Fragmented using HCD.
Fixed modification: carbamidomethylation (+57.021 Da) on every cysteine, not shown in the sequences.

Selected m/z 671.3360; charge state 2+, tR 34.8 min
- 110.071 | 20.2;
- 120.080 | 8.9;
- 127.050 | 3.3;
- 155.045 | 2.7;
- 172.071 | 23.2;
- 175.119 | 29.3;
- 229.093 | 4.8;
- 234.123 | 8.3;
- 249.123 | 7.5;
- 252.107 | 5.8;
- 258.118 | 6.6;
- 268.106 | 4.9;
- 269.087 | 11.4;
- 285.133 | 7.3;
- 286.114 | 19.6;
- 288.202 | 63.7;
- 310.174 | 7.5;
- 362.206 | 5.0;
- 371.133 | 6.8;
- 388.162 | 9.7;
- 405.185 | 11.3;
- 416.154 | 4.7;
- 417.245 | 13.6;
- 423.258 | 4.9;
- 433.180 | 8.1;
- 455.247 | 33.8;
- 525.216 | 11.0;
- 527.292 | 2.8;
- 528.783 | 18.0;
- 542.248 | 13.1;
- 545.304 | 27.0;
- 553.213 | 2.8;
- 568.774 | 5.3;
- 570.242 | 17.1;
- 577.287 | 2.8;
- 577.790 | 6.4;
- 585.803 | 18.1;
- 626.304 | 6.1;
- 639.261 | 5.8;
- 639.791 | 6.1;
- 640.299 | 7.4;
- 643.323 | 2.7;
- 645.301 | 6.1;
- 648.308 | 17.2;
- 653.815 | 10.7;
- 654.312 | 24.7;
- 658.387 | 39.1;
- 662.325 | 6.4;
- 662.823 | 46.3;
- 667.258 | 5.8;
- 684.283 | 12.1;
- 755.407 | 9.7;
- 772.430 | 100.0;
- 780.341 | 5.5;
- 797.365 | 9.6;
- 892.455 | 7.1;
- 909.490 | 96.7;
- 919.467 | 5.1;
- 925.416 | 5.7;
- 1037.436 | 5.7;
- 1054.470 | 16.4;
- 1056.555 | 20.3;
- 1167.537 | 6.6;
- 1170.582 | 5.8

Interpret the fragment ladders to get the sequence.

The 2+ precursor at m/z 671.3360 corresponds to a neutral mass of 1340.657 Da.

y ladder (C-terminus first), start = water + proton (19.018):
y1 175.119: +156.101 = R
y2 288.202: +113.083 = L/I
y3 417.245: +129.043 = E
y4 545.304: +128.059 = Q
y5 658.387: +113.083 = L/I
y6 772.430: +114.043 = N
y7 909.490: +137.060 = H
y8 1056.555: +147.065 = F
Mass difference, last y ion to MH+: 285.11 = a stretch that the mass alone does not identify

b series from the N-terminal end, starting value H+ (1.007):
b2 172.071: +171.064 = a gap (could be G + N, in either order)
b3 286.114: +114.043 = N
b4 433.180: +147.066 = F
b5 570.242: +137.062 = H
b6 684.283: +114.041 = N
b7 797.365: +113.082 = L/I
b9 1054.470: +257.105 = a gap (could be A + W, or E + Q, in either order)
Remainder from the last b ion to MH+ minus water: 269.18 = a gap (could be L/I + R, in either order)

What the steps support is {171.064}NFHNLQELR; they leave the rest open. Leu and Ile weigh the same, so both are written L.

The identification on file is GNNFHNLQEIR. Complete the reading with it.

- GN: calculated 171.064, observed 171.064
Whole peptide: calculated 1340.659 Da, measured 1340.657.

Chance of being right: 99%
Fragment ions: 175.119 = y1; 288.202 = y2; 417.245 = y3; 545.304 = y4; 658.387 = y5; 772.430 = y6; 909.490 = y7; 455.247 = y7²⁺; 1056.555 = y8; 528.783 = y8²⁺; 585.803 = y9²⁺; 172.071 = b2; 286.114 = b3; 433.180 = b4; 570.242 = b5; 684.283 = b6; 797.365 = b7; 1054.470 = b9; 527.292 = y4-H2O; 755.407 = y6-NH3; 892.455 = y7-NH3; 577.287 = y9-NH3²⁺; 155.045 = b2-NH3; 268.106 = b3-H2O; 269.087 = b3-NH3; 416.154 = b4-NH3; 553.213 = b5-NH3; 667.258 = b6-NH3; 780.341 = b7-NH3; 1037.436 = b9-NH3; 258.118 = a3; 405.185 = a4; 542.248 = a5; 662.325 = parent-H2O²⁺; 662.823 = parent-NH3²⁺; 229.093 = internal-NN; 252.107 = internal-HN; 285.133 = internal-FH; 110.071 = H immonium; 120.080 = F immonium